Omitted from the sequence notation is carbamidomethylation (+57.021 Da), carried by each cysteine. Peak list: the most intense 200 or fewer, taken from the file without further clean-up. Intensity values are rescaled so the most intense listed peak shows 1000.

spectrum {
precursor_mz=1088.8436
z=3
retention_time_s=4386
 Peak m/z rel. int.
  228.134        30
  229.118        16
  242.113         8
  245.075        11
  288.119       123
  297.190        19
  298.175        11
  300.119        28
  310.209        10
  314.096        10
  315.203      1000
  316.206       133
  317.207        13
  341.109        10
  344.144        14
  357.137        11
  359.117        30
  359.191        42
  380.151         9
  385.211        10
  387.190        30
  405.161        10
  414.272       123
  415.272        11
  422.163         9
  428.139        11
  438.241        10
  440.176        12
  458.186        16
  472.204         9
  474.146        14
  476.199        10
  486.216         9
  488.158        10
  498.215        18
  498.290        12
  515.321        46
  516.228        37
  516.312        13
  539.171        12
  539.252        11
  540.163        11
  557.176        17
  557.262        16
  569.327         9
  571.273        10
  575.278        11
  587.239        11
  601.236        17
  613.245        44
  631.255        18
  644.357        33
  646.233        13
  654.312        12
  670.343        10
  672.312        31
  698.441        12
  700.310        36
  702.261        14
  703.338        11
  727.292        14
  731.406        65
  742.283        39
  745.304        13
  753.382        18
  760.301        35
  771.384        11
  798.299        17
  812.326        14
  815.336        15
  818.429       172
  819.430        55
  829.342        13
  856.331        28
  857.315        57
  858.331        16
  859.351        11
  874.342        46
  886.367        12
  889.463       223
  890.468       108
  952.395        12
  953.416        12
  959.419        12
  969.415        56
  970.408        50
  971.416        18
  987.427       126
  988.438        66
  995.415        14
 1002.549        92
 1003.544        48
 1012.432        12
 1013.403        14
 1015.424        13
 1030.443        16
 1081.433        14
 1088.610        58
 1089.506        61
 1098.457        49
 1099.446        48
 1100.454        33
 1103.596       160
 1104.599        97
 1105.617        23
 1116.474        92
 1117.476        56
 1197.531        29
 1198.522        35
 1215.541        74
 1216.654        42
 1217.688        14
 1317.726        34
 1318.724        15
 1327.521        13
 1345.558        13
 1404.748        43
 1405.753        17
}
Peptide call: TADVEDENLEVENDDTASTLTIASSETVPAK
Estimated confidence: almost certain
Formula: C134H218N34O60 | Calculated mass: 3263.5053 Da | Precursor mass error: +1.1 ppm | Share of listed intensity explained: 78% | Bond coverage: 19 of 30 | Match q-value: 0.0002 | Precursor neutral mass: 3263.509 Da | Residues whose order the peaks leave open: T1-D3, E12-A17, T19-L20, P29-K31
Peak annotations: 315.203 (y3+) | 889.463 (y9+) | 818.429 (y8+) | 1103.596 (y11+) | 316.206 (y3+ 13C) | 987.427 (b9+) | 288.119 (b3+) | 414.272 (y4+) | 890.468 (y9+ 13C) | 1104.599 (y11+ 13C) | 1002.549 (y10+) | 1116.474 (b10+) | 1215.541 (b11+) | 988.438 (b9+ 13C) | 857.315 (b8-NH3+) | 969.415 (b9-H2O+) | 1117.476 (b10+ 13C) | 819.430 (y8+ 13C) | 1098.457 (b10-H2O+) | 1099.446 (b10-NH3+) | 1003.544 (y10+ 13C) | 515.321 (y5+) | 874.342 (b8+) | 613.245 (b6-H2O+) | 1404.748 (y14+) | 359.191 (a4+) | 742.283 (b7-H2O+) | 516.228 (b5+) | 1198.522 (b11-NH3+) | 760.301 (b7+) | 1317.726 (y13+) | 1100.454 (b10-NH3+ 13C) | 644.357 (y6+) | 359.117 (internal DEN) | 387.190 (b4+) | 228.134 (internal NL) | 1197.531 (b11-H2O+) | 856.331 (b8-H2O+) | 297.190 (y3-H2O+) | 498.215 (b5-H2O+) | 631.255 (b6+) | 1405.753 (y14+ 13C) | 458.186 (internal VEND) | 229.118 (internal VE) | 1318.724 (y13+ 13C) | 344.144 (internal DVE) | 474.146 (internal ENDD) | 317.207 (y3+ 13C2) | 498.290 (y5-NH3+) | 298.175 (y3-NH3+) | 245.075 (internal ED) | 415.272 (y4+ 13C) | 341.109 (internal DEN-H2O) | 405.161 (internal SSET) | 472.204 (internal DENL)

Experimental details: Organism(s): Dreissena polymorpha. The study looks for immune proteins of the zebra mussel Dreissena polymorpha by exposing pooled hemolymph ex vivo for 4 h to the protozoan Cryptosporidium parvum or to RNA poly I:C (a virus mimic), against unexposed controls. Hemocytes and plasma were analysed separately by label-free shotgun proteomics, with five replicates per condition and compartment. Digested with trypsin. The mass spectrometer was Q Exactive HF.